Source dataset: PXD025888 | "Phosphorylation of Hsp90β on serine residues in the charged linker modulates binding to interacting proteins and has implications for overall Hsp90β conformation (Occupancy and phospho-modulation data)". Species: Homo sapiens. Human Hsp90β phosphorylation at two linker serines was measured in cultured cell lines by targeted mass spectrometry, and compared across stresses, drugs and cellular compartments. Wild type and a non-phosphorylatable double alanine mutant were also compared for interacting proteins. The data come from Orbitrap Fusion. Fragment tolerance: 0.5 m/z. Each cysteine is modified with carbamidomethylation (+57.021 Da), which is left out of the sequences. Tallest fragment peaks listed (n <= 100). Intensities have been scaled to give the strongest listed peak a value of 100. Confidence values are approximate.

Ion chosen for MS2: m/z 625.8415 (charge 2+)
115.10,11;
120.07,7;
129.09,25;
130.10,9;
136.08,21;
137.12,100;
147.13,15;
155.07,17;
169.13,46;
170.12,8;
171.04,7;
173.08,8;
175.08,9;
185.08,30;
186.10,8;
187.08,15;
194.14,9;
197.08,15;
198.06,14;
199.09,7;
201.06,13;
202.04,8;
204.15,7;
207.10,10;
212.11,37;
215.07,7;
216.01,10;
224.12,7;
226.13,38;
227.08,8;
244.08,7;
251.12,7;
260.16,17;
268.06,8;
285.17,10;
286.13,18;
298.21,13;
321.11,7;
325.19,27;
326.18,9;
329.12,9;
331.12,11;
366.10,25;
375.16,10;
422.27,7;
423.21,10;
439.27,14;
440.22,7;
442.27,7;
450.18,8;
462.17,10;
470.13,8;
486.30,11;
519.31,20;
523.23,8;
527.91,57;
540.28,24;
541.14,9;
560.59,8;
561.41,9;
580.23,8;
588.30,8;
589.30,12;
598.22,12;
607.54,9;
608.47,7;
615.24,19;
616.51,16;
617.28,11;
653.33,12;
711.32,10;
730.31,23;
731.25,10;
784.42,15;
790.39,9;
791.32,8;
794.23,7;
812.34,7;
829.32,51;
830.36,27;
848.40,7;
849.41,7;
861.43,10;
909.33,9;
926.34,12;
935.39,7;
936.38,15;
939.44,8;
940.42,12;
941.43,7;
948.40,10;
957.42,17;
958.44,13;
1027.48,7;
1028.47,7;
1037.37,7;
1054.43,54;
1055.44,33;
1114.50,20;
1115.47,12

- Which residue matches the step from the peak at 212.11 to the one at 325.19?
  For a gap of 113.08, the match is leucine or isoleucine (L/I), with residue mass 113.08.

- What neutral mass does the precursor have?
  The value is 1249.668 Da, the product of (m/z − 1.00728) and 2.

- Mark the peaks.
  155.07: y1
212.11: y2
325.19: y3
439.27: y4
540.28: y5
653.33: y6
784.42: y7
1027.48: y9
1114.50: y10
224.12: b2
598.22: b5
711.32: b6
812.34: b7
926.34: b8
137.12: y1-H2O
194.14: y2-H2O
422.27: y4-NH3
523.23: y5-NH3
207.10: b2-NH3
321.11: b3-NH3
450.18: b4-NH3
580.23: b5-H2O
541.14: y5 isotope
1115.47: y10 isotope

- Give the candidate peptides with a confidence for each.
  K(+8.01)SNEMITNLGK(+8.01), 99%

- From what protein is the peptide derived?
  tRNA (guanine(27)-N(2))-dimethyltransferase (TRMT1L, Q7Z2T5), residues 611 to 621.

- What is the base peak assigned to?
  The ion at m/z 137.12 is y1-H2O, corresponding to the last residue (K), charge 1+ after loss of water.

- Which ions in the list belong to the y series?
  y1, y2, y3, y4, y5, y6, y7, y9 and y10.

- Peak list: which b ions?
  b2, b5, b6, b7 and b8.